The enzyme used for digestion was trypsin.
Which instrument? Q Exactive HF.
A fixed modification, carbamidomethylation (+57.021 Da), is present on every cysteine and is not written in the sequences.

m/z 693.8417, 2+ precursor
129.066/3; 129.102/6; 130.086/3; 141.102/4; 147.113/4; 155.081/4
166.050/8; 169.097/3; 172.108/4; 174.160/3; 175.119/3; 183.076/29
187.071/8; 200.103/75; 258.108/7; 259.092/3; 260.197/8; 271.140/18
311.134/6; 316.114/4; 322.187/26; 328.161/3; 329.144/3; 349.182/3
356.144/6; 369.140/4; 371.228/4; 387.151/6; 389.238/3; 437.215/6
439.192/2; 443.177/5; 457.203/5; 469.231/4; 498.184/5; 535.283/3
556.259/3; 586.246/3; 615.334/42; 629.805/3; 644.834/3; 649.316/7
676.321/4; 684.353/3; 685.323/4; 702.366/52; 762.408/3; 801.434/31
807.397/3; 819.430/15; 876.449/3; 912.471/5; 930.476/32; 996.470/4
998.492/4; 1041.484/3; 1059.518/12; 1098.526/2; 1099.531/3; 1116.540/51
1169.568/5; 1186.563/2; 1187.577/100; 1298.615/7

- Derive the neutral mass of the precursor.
  Mass (neutral) 1385.669 Da, computed as (m/z − 1.00728) × 2.

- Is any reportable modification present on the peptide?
  No, there is none to report.

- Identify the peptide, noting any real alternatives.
  AQAGEEVSPEELK - 99%

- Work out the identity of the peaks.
  y_11 (1187.577) | b_2 (200.103) | y_6 (702.366) | y_10 (1116.540) | y_5 (615.334) | y_8 (930.476) | y_7 (801.434) | b_2-17 (183.076) | b_3 (271.140) | y_9 (1059.518) | GE internal (187.071) | y_2 (260.197) | y_12-18^2+ (649.316) | AGE internal (258.108) | y_12-17 (1298.615) | AGEE internal (387.151) | PEE internal (356.144) | b_4-17 (311.134) | y_1-18 (129.102) | SPEE internal (443.177) | y_11-18 (1169.568) | y_8-18 (912.471) | b_5 (457.203) | a_2 (172.108) | GEE internal (316.114) | PEEL internal (469.231) | y_1 (147.113) | y_3-18 (371.228) | b_6 (586.246) | y_3 (389.238) | EE internal (259.092) | AG internal (129.066) | y_1-17 (130.086) | y_10-18 isotope (1099.531) | y_6-18 (684.353) | b_4 (328.161) | y_10-18 (1098.526) | b_5-18 (439.192)

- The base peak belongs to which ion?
  m/z 1187.577 is due to y_11, that is, the last 11 residues (AGEEVSPEELK), charge 1+.

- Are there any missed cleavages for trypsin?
  No, none.